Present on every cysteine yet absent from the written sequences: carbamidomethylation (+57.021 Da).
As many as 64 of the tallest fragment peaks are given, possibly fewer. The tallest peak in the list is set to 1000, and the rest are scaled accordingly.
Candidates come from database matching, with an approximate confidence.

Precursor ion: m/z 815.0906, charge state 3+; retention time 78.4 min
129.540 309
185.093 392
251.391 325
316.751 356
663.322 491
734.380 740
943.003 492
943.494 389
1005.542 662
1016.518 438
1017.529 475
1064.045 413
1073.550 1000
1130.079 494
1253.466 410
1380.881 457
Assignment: SPLNFSTVTVEQLGITPESFVR and a sodium ion in place of a proton (+21.982 Da), position not fixed by the fragments, probability 40%
Precursor neutral mass: 2442.250 Da
Peak annotations: y6+ (734.380), y9+ (1005.542), y17++ (943.003), y18++ (1016.518), y19++ (1073.550), y20++ (1130.079), b2+ (185.093)

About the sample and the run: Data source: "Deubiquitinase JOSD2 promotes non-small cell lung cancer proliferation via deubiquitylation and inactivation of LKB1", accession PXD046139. Taxonomy: Homo sapiens. Sample conditions: material: cell lysate affinity pull-down. The proteins underwent trypsin digestion. Instrument used: Q Exactive Plus. Fragmentation used: HCD.